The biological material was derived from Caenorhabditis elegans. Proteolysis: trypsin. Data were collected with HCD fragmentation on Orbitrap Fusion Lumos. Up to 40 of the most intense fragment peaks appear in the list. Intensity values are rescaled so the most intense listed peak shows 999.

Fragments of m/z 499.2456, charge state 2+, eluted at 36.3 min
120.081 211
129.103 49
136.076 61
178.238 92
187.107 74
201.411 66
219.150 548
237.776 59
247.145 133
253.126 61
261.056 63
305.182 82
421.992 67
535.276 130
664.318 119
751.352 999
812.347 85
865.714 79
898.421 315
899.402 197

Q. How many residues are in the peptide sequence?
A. 9 amino acid residues.

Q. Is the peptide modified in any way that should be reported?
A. None to report.

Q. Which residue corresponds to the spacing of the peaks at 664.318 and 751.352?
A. The gap amounts to 87.034; the matching residue is serine (S) at residue mass 87.032.

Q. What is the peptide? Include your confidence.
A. VFSETESAK - 99%

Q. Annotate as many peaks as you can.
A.
305.182 → y3
535.276 → y5
664.318 → y6
751.352 → y7
898.421 → y8
247.145 → b2
129.103 → y1-18
219.150 → a2
120.081 → imm F

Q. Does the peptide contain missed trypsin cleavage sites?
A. None.

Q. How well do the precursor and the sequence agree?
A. Error +0.3 ppm vs. calculated m/z 499.2455.

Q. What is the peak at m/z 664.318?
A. The peak at m/z 664.318 comes from y6, that is, the last 6 residues (ETESAK), charge 1+.

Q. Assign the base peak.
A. The annotation at m/z 751.352 is y7, which stands for the last 7 residues (SETESAK), charge 1+.